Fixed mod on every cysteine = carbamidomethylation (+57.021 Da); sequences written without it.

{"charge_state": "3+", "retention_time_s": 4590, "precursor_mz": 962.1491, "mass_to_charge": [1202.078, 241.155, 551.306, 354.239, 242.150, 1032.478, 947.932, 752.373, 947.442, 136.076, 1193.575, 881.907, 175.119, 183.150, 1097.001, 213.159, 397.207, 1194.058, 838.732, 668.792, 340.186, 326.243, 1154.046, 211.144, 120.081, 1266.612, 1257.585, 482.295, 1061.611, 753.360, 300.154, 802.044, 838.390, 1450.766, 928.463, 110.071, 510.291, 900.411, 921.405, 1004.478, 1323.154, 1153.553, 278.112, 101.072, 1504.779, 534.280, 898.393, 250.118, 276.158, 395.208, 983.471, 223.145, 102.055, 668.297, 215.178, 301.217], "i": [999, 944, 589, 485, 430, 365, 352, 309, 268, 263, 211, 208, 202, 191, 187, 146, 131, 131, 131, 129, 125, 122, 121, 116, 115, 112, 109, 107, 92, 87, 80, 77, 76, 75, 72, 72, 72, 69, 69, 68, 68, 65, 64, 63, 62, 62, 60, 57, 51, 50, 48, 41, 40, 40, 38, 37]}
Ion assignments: {"y1 +R": 175.12, "y4 +GYR": 551.31, "y4++": 276.16, "y7 +YVD": 928.46, "y12++": 752.37, "y15++ +GSD": 881.91, "y16++ +M": 947.44, "y18++ +GI": 1032.48, "y19++ +E": 1097.00, "y20++ +L": 1153.55, "y21++ +P": 1202.08, "b2 +[+27.9949]-VI": 241.16, "b3 +L": 354.24, "b4 +Q": 482.30, "y4-NH3": 534.28, "y21-NH3++": 1193.58, "y22-NH3++": 1257.59, "b2-H2O": 223.15, "a2": 213.16, "a3": 326.24, "int PL-CO": 183.15, "int PL": 211.14, "int LQ": 242.15, "int NY-CO": 250.12, "int NY": 278.11, "int LEG": 300.15, "int PLE": 340.19, "int PLEG": 397.21, "int PLEGI": 510.29, "Q immonium": 101.07, "E immonium": 102.06, "Y immonium": 136.08, "y20++ iso1": 1154.05}
Sequence: [+27.9949]-VILQPLEGIMGSDYINANYVDGYRR (85%)
Modifications: formylation on the N-terminus; Elemental formula: C128H198N34O40S; Calculated mass: 2883.4225 Da; Precursor mass error: +1.0 ppm; Explained intensity: 78%; Bonds covered: 12 of 24; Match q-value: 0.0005

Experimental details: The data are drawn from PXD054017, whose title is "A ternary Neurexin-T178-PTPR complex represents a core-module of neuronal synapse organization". Organisms in this study: Mus musculus and Rattus norvegicus. Sample details: genotype: T178B knockdown (shRNA); treatment: affinity purification with anti-PTPRS; method: Q Exactive HF-X, HCD top25. Digest: trypsin.